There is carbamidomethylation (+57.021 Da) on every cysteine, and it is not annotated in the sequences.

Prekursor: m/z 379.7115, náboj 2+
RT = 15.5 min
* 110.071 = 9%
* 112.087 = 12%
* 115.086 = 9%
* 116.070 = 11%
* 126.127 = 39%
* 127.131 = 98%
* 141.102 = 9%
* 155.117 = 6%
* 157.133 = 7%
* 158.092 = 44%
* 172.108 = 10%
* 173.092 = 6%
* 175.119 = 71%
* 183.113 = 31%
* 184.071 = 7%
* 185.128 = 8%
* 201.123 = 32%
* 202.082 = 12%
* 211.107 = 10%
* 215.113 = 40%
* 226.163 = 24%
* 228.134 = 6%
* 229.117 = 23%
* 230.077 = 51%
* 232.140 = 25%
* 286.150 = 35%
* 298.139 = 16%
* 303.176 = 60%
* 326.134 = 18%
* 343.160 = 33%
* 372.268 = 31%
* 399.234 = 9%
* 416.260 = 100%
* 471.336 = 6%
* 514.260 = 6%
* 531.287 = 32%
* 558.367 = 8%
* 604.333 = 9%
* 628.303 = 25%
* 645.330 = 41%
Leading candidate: INDLAGR
Certainty: 99%
Formula: C31H55N11O11
Calculated mass: 757.4083 Da
Precursor mass error: +0.3 ppm
Bonds covered: 6 of 6
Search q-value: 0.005
Protein match: Dihydrolipoamide acetyltransferase component of pyruvate dehydrogenase complex (sucB, A0AA45LD13)
Observed mass: 757.408 Da
Residues the ladder does not order: none
Peak identities: [(112.087, "imm. R-NH3"), (157.133, "internal LA-CO"), (158.092, "y1-NH3"), (175.119, "y1"), (185.128, "internal LA"), (201.123, "internal DL-CO"), (202.082, "internal ND-CO"), (211.107, "b2-NH3"), (215.113, "y2-NH3"), (228.134, "b2"), (229.117, "internal DL"), (230.077, "internal ND"), (232.140, "y2"), (286.150, "y3-NH3"), (303.176, "y3"), (326.134, "b3-NH3"), (343.160, "b3"), (399.234, "y4-NH3"), (416.260, "y4"), (514.260, "y5-NH3"), (531.287, "y5"), (628.303, "y6-NH3"), (645.330, "y6")]

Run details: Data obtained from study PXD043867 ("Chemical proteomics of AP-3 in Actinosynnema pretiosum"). The sample material stems from Actinosynnema pretiosum. The sample: strain: ATCC 31280; material: mycelium cell lysate; genotype: wild type; extract: photoaffinity probe pull-down, streptavidin enrichment; tmt mix: dead-YNE control probe (126) and QG-YNE AP-3 probe (127). The enzyme used for digestion was trypsin. Measured on Orbitrap Fusion Lumos (HCD).